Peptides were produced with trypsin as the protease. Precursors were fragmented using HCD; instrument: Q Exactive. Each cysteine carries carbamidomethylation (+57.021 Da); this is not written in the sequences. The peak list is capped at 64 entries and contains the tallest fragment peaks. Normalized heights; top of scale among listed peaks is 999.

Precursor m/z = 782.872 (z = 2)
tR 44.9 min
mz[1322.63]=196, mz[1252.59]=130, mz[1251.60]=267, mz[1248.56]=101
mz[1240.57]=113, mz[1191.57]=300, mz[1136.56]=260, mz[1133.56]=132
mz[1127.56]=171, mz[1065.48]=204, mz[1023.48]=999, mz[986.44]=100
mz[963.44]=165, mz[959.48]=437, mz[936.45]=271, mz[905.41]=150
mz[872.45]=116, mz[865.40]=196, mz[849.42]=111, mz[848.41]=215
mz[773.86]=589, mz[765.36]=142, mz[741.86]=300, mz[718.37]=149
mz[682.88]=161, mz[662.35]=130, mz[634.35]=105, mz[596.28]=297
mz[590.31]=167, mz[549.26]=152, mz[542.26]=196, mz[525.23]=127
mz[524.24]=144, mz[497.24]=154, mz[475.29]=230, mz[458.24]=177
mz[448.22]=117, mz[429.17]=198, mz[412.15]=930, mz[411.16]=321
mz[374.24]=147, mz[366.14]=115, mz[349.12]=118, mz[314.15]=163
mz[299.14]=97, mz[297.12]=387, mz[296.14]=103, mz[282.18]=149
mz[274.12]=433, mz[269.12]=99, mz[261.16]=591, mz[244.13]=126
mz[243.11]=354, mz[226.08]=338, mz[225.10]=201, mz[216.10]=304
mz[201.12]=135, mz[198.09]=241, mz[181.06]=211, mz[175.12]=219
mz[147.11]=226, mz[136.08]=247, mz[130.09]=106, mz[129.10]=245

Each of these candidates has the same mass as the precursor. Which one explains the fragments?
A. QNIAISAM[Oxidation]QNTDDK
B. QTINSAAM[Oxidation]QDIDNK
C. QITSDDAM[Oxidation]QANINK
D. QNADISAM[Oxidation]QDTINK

The peptide is QNADISAM[Oxidation]QDTINK (D). Matched b and y ion counts: 3 for A, 2 for B, 3 for C and 16 for D.

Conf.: secure, 99%
What each peak is: 147.11 y1+, 261.16 y2+, 374.24 y3+, 475.29 y4+, 590.31 y5+, 718.37 y6+, 865.40 y7+, 936.45 y8+, 1023.48 y9+, 1136.56 y10+, 1251.60 y11+, 1322.63 y12+, 243.11 b2+, 314.15 b3+, 429.17 b4+, 542.26 b5+, 129.10 y1-H2O+, 130.09 y1-NH3+, 244.13 y2-NH3+, 872.45 y8-CH4SO+, 959.48 y9-CH4SO+, 225.10 b2-H2O+, 226.08 b2-NH3+, 296.14 b3-H2O+, 297.12 b3-NH3+, 411.16 b4-H2O+, 412.15 b4-NH3+, 524.24 b5-H2O+, 525.23 b5-NH3+, 773.86 precursor-H2O++, 201.12 IS internal